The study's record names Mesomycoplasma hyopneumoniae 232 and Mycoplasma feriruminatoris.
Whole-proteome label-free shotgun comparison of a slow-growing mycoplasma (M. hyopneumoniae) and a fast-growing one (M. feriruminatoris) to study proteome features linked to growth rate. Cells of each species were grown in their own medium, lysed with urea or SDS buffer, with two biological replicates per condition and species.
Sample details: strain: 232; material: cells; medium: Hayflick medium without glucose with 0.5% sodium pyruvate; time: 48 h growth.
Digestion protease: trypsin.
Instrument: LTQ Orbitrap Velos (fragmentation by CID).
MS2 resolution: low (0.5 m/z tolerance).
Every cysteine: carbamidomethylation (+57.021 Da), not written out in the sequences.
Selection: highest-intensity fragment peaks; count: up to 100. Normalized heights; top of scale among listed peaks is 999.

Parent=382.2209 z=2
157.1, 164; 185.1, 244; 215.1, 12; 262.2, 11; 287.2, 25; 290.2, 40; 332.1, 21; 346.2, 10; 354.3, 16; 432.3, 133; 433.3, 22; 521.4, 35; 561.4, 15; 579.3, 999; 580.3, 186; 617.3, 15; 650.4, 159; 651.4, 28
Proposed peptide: LAFGLDK
Est. probability: 0.99
Alternative assignments: none found
Modified residues: none
Formula: C36H58N8O10
Monoisotopic mass: 762.4276 Da
Precursor error: -0.4 ppm
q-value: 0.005
From protein: Chaperone protein DnaK (dnaK, Q49539)
Residues: 153-159
Taxon: Mesomycoplasma hyopneumoniae
Measured neutral mass: 762.427 Da
Termini: one end was not made by the enzyme
Identified fragments: y2 262.2, y4 432.3, y5 579.3, y5++ 290.2, y6 650.4, b2 185.1, b3 332.1, b6 617.3, y5-H2O 561.4, a2 157.1, y4 iso1 433.3, y5 iso1 580.3, y6 iso1 651.4